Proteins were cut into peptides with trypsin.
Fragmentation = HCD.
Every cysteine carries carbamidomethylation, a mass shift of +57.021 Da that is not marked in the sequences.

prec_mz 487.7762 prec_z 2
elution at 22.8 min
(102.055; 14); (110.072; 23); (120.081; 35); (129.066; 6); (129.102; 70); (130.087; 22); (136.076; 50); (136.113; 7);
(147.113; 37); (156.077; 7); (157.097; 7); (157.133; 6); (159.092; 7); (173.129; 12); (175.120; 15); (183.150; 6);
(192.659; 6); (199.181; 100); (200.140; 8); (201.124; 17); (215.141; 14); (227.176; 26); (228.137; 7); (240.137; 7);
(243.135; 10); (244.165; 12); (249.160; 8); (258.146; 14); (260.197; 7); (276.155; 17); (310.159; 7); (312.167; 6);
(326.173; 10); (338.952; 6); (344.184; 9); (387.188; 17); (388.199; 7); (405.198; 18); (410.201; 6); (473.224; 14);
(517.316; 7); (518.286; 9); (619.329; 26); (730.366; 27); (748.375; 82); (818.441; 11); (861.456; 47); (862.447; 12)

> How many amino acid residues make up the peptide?
The peptide is 8 residues long.

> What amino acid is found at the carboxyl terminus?
Lysine [K].

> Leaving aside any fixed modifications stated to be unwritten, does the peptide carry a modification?
The answer is no.

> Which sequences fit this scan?
1. ILETLEEK: 0.99

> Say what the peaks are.
102.055: Imm-E, 129.102: y1-18, 130.087: y1-17, 147.113: y1, 199.181: a2, 215.141: internal TL, 227.176: b2, 243.135: internal LE, 258.146: y2-18, 276.155: y2, 326.173: internal LET-18, 344.184: internal LET, 387.188: y3-18, 405.198: y3, 473.224: internal ETLE, 518.286: y4, 619.329: y5, 730.366: y6-18, 748.375: y6, 861.456: y7